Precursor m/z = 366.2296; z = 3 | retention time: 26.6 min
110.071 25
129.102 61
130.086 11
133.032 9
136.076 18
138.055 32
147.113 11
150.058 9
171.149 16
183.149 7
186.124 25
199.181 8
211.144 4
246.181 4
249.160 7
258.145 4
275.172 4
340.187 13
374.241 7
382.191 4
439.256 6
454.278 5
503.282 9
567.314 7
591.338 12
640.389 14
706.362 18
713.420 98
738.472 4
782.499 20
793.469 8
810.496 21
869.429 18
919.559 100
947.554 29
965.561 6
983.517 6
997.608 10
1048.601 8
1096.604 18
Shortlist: {"VVGKPIEVQK": "firm"}
Theoretical neutral mass: 1095.6652 Da
Precursor mass error: +1.6 ppm
Share of listed intensity explained: 37%
Bonds covered: 6 of 9
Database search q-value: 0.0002
Protein match: 2-acylglycerol O-acyltransferase 2 (MOGAT2, Q3SYC2)
Residues: 283-292
Organism: Homo sapiens
Observed mass: 1095.667 Da
Ions assigned:
110.071 25 unknown
129.102 61 y1-H2O
130.086 11 y1-NH3
133.032 9 unknown
136.076 18 unknown
138.055 32 unknown
147.113 11 y1
150.058 9 unknown
171.149 16 a2
183.149 7 unknown
186.124 25 unknown
199.181 8 unknown
211.144 4 unknown
246.181 4 unknown
249.160 7 unknown
258.145 4 y2-NH3
275.172 4 y2
340.187 13 int(PIE)
374.241 7 y3
382.191 4 unknown
439.256 6 int(PIEV)
454.278 5 unknown
503.282 9 y4
567.314 7 int(PIEVQ)
591.338 12 unknown
640.389 14 unknown
706.362 18 unknown
713.420 98 y6
738.472 4 unknown
782.499 20 unknown
793.469 8 unknown
810.496 21 unknown
869.429 18 unknown
919.559 100 unknown
947.554 29 unknown
965.561 6 unknown
983.517 6 unknown
997.608 10 y9
1048.601 8 unknown
1096.604 18 unknown
Another precursor seems to contribute: ILYDHAHVK, charge 3, m/z 365.87; its peaks: 246.181 y2 | 454.278 y4 | 591.338 y5 | 706.362 y6 | 869.429 y7

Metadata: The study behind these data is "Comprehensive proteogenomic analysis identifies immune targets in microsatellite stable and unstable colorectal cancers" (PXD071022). Derived from Homo sapiens. Sample conditions: material: primary tumor tissue (colon); clinical group: colorectal adenocarcinoma; extract: HLA class I peptides (W6/32 immunoprecipitation). Protease: none. Instrument: Orbitrap Ascend.